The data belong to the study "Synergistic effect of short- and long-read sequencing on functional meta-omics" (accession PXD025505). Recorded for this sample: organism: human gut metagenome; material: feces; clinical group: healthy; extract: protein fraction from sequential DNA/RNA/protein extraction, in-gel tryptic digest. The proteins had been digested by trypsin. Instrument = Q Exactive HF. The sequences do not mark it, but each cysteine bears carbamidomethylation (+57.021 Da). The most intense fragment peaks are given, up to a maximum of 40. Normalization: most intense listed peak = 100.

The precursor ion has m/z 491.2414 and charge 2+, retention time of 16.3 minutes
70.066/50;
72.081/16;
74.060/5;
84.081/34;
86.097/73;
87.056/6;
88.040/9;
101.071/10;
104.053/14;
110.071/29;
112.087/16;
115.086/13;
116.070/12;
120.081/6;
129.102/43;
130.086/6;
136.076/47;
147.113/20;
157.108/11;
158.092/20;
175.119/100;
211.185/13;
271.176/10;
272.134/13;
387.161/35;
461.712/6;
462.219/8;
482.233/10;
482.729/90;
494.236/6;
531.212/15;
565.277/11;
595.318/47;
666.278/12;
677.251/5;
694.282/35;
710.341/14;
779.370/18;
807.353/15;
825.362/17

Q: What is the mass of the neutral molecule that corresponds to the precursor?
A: The neutral mass is 980.468 Da, from (m/z − 1.00728) × 2.

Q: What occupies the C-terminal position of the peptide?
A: R (arginine).

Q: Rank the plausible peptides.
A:
1. RDDGSYIR [99%]

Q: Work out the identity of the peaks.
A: 86.10 immonium L/I, 88.04 immonium D, 112.09 immonium R-NH3, 136.08 immonium Y, 157.11 y1-H2O, 158.09 y1-NH3, 175.12 y1, 271.18 y2-NH3, 272.13 b2, 387.16 b3, 482.23 precursor-H2O(2+), 482.73 precursor-NH3(2+), 531.21 b5, 595.32 y5, 666.28 a6, 677.25 b6-NH3, 694.28 b6, 710.34 y6, 807.35 b7, 825.36 y7

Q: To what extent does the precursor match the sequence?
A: Against the calculated m/z of 491.2411, the error is +0.7 ppm.